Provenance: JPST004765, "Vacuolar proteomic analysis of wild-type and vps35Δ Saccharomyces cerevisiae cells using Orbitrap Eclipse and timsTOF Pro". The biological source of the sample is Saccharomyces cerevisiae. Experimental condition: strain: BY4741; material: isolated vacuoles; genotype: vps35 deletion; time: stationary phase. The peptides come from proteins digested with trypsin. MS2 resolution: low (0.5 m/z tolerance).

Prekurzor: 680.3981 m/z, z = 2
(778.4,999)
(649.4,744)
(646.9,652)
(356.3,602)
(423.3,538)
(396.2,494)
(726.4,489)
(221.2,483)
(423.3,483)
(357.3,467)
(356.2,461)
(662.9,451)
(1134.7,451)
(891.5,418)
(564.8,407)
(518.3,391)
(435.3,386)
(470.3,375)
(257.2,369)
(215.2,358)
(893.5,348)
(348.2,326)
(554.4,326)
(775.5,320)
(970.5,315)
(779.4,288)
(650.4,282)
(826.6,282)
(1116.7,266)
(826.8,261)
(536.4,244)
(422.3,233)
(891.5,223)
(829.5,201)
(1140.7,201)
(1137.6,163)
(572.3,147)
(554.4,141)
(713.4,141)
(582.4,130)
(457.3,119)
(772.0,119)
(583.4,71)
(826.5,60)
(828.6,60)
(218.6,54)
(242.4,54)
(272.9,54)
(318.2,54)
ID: LIEIIENIFQK - 98%
Mods: none | Elemental formula: C64H106N14O18 | Mass error: +0.5 ppm | Share of listed intensity explained: 29% | Backbone bonds with an ion: 5 of 10 | Measured neutral mass: 1358.782 Da
Peak identities: 257.2 -> y2-H2O; 356.3 -> b3; 422.3 -> y3; 554.4 -> a5; 582.4 -> b5; 649.4 -> y5; 650.4 -> y5 13C; 778.4 -> y6; 779.4 -> y6 13C; 891.5 -> y7; 1116.7 -> y9-NH3